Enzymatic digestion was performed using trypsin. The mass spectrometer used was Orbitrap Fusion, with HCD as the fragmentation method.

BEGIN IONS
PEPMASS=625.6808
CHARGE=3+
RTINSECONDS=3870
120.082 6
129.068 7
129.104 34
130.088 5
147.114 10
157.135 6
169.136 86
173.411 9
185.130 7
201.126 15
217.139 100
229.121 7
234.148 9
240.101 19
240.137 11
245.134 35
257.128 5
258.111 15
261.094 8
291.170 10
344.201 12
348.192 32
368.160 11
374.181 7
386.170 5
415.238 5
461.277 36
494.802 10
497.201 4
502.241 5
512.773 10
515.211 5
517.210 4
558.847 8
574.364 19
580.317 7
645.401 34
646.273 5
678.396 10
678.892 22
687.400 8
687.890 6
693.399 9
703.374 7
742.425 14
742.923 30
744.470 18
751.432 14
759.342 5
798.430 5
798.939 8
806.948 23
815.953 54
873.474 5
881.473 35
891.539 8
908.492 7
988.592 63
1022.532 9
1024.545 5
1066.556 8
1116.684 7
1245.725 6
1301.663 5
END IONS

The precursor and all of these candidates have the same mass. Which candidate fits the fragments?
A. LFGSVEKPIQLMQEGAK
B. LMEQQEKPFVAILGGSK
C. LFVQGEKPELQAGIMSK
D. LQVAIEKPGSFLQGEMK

LMEQQEKPFVAILGGSK, listed as B.

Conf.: 99%
Ions assigned:
  147.114 y1+
  234.148 y2+
  291.170 y3+
  348.192 y4+
  461.277 y5+
  574.364 y6+
  645.401 y7+
  744.470 y8+
  891.539 y9+
  988.592 y10+
  494.802 y10++
  1116.684 y11+
  558.847 y11++
  1245.725 y12+
  687.400 y13++
  751.432 y14++
  815.953 y15++
  881.473 y16++
  245.134 b2+
  374.181 b3+
  502.241 b4+
  759.342 b6+
  1301.663 b11+
  129.104 y1-H2O+
  130.088 y1-NH3+
  678.396 y13-H2O++
  678.892 y13-NH3++
  742.425 y14-H2O++
  742.923 y14-NH3++
  806.948 y15-H2O++
  217.139 a2+
  157.135 internal-AI-CO
  185.130 internal-AI
  240.101 internal-EQ-H2O
  257.128 internal-QQ
  258.111 internal-EQ
  261.094 internal-ME
  344.201 internal-PFV
  368.160 internal-EQQ-H2O
  386.170 internal-EQQ
  415.238 internal-PFVA
  517.210 internal-MEQQ
  120.082 F immonium